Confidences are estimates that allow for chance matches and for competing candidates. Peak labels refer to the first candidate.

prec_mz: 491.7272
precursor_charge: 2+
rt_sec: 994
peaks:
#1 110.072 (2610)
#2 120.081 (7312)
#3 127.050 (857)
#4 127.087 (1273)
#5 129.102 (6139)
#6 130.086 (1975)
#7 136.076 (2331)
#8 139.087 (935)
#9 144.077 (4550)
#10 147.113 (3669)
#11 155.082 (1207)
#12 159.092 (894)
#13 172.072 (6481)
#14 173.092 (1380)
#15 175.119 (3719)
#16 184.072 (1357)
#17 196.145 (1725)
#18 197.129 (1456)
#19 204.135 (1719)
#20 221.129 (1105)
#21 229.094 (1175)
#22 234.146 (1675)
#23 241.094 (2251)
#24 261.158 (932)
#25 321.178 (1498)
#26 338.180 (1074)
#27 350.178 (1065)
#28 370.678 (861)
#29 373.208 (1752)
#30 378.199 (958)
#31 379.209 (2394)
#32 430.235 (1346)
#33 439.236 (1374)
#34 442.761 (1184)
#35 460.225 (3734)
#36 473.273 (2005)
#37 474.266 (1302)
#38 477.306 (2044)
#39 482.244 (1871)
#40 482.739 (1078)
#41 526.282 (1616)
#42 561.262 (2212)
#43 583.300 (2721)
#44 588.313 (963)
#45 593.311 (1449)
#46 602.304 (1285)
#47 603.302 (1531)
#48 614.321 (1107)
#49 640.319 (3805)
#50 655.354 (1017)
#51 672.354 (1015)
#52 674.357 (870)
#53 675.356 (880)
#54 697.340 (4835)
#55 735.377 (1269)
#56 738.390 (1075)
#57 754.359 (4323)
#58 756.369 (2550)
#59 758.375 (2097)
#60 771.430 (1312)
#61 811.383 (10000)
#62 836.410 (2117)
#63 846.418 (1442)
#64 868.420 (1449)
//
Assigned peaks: 120.081 F immonium | 144.077 a2 | 172.072 b2 | 175.119 y1 | 229.094 b3 | 379.209 y3 | 526.282 y4 | 583.300 y5 | 640.319 y6 | 697.340 y7 | 754.359 y8 | 811.383 y9
Peptide matches:
1. [+57.0215]-GGGGGGGFGFR | moderate, 70%
Neutral mass: 981.440 Da

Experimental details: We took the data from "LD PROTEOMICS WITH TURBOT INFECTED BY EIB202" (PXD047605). Material from Scophthalmus maximus was analysed. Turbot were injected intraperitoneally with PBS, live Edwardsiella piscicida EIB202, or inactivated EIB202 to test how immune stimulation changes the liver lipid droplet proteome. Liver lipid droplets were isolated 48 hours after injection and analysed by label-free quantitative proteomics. Liver homogenised in sucrose buffer, lipid droplets purified by ultracentrifugation and washing, proteins extracted; 4D label-free LC-MS/MS on Q Exactive HF. Conditions of this sample: material: liver lipid droplets; time: 48 hours post-injection; treatment: PBS injection (control). Digestion of the proteins employed trypsin. Mass spectrometer: Q Exactive HF. Fragmentation method: HCD.